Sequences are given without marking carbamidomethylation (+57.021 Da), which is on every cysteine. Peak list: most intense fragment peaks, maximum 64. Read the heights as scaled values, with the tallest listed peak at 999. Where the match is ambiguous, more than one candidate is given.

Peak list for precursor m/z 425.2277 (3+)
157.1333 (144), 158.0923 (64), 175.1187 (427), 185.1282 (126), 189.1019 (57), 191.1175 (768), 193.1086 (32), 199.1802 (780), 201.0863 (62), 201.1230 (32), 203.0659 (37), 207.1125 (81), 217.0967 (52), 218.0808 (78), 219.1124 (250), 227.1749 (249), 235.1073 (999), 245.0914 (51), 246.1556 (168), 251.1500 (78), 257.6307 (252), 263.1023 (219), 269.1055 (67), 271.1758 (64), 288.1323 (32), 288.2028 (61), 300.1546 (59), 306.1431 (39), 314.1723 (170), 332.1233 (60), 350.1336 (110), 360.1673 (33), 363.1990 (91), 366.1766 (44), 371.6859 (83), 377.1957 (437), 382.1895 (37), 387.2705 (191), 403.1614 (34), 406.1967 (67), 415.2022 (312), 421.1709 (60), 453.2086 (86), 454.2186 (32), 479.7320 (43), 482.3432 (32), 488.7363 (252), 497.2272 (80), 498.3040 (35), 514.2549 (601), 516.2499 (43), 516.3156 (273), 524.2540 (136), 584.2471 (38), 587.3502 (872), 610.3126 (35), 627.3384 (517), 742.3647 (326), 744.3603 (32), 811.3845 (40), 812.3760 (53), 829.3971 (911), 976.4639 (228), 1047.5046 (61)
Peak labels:
ion	m/z
internal LA-CO	157.1333
y1-NH3+	158.0923
y1+	175.1187
internal LA	185.1282
y3++	189.1019
internal AF-CO	191.1175
a2+	199.1802
internal SD	203.0659
internal FS-CO	207.1125
internal FS-H2O	217.0967
internal AF	219.1124
b2+	227.1749
internal FS	235.1073
y2+	246.1556
internal LH	251.1500
y4++	257.6307
internal HM	269.1055
internal AFS-H2O	288.1323
internal AFS	306.1431
y5++	314.1723
internal FSD-H2O	332.1233
internal FSD	350.1336
y3-NH3+	360.1673
internal DLH	366.1766
y6++	371.6859
y3+	377.1957
internal LHM	382.1895
y7-H2O++	406.1967
y7++	415.2022
internal AFSD	421.1709
internal SDLH	453.2086
y8-H2O++	479.7320
y8++	488.7363
y4-NH3+	497.2272
y4+	514.2549
y9++	524.2540
y5-NH3+	610.3126
y5+	627.3384
y6+	742.3647
y7-H2O+	811.3845
y7-NH3+	812.3760
y7+	829.3971
y8+	976.4639
y9+	1047.5046
Peptide: ILAFSDLHMAR (confidence 0.99)
Elemental formula: C57H92N16O15S | Monoisotopic mass: 1272.6649 Da | Mass error: -2.8 ppm | Bonds covered: 9 of 10 | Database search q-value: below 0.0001 | From protein: Ser/Thr protein phosphatase family protein (SPO0289, Q5LX73)

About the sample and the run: Species listed for the study: Alteromonas macleodii and Ruegeria pomeroyi DSS-3. Protein extracts, tryptic digest; trap and C18 Reprosil-Gold nanoLC column, 190 min formic acid/acetonitrile gradient; Orbitrap Fusion, orbitrap MS1 at 240000 resolution, data-dependent ion-trap MS/MS, label-free. The digestion used trypsin. The peptides were measured on Orbitrap Fusion.